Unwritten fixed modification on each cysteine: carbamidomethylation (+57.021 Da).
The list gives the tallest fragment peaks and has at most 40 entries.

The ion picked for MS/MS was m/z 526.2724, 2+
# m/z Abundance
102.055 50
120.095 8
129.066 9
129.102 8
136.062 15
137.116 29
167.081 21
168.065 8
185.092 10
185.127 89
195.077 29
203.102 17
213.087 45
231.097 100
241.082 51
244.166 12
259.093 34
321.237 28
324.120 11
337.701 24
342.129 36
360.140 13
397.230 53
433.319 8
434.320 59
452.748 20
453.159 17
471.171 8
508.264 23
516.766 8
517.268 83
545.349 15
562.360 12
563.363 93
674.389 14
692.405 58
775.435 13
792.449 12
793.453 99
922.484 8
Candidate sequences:
- EETEELK[Label:13C(6)15N(2)]R[Label:13C(6)15N(4)], probability 99%
Molecular formula: C30[13C]12H72N6[15N]6O18 | Calculated mass: 1050.5312 Da | Bonds covered: 6 of 7 | From protein: X-ray repair cross-complementing protein 6 (XRCC6, P12956) | Protein positions: 332-339 | Taxon: Homo sapiens | Precursor neutral mass: 1050.530 Da | Residues whose order the peaks leave open: none
Peak assignments: a1 = 102.055 | y1 = 185.127 | a2 = 231.097 | b2-H2O = 241.082 | b2 = 259.093 | y2 = 321.237 | y5-H2O 2+ = 337.701 | b3-H2O = 342.129 | b3 = 360.140 | y6 2+ = 397.230 | y3 = 434.320 | y7-H2O 2+ = 452.748 | b4-H2O = 471.171 | precursor-H2O 2+ = 517.268 | y4-H2O = 545.349 | y4 = 563.363 | y5-H2O = 674.389 | y5 = 692.405 | y6-H2O = 775.435 | y6 = 793.453

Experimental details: Sample: Homo sapiens. Experimental condition: strain: HEK293T; material: nuclear extract pull-down; extract: mononucleosome pull-down, in-gel digest; bait: H2AK119ub1 mononucleosome and unmodified H2A mononucleosome mixed. The digesting enzyme was trypsin. MS instrument: Q Exactive | fragmentation: HCD.